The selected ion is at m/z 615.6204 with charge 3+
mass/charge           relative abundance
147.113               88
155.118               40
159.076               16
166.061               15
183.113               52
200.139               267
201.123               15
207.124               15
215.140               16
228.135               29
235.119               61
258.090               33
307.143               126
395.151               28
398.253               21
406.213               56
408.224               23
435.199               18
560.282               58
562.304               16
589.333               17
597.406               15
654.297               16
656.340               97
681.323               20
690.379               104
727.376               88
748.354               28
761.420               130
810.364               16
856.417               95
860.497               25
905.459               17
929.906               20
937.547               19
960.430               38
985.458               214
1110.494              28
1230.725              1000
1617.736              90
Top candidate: NIPC(cam)HIDSVSC(cam)GVVC(cam)K (good)
PTMs: carbamidomethylation on C4, carbamidomethylation on C11 and carbamidomethylation on C15
Precursor mass error: +0.8 ppm
Share of listed intensity explained: 21%
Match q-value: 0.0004
Observed mass: 1843.839 Da
Order not fixed by the main ion series: N1-I2, P3-I6, D7-C11, G12-V13
Identified fragments: y1 147.113, y2 307.143, y3 406.213, y5 562.304, y10 1110.494, b2 228.135, a2 200.139, PC(cam)H internal 395.151

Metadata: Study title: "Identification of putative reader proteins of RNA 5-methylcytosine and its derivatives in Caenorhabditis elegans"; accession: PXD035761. Material from Caenorhabditis elegans was analysed. Experimental condition: material: whole worm lysate, RNA bait pulldown; time: gravid adult; medium: NGM plates with E. coli HB101. Enzymatic digestion was performed using trypsin. MS used: Q Exactive. The software merged each recognised isotope cluster into one peak at charge 1.